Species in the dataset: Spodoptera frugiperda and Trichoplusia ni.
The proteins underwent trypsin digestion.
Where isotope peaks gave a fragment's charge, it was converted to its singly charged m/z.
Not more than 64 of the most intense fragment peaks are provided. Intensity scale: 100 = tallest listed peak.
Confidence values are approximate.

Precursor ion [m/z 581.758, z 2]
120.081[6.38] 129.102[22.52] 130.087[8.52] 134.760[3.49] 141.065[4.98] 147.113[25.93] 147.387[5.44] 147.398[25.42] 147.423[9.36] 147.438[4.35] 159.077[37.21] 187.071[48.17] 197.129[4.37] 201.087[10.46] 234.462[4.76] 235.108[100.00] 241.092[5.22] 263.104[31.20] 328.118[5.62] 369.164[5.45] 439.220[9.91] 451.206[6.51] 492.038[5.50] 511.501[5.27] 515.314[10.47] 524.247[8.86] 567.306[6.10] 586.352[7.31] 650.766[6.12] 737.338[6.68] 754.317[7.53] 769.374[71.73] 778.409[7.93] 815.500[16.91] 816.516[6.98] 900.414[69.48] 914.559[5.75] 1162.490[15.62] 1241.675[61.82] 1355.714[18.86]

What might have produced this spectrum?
{"DFMSDKYEK": 0.99}

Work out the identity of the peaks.
147.113 (y1); 439.220 (y3); 567.306 (y4); 769.374 (y6); 900.414 (y7); 524.247 (y8(2+)); 263.104 (b2); 129.102 (y1-H2O); 130.087 (y1-NH3); 235.108 (a2); 120.081 (imm(F))

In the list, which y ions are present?
y1, y3, y4, y6, y7 and y8.

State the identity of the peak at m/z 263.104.
m/z 263.104 represents b2, namely the first 2 residues (DF), charge 1+.

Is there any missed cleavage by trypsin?
n = 1; after K6.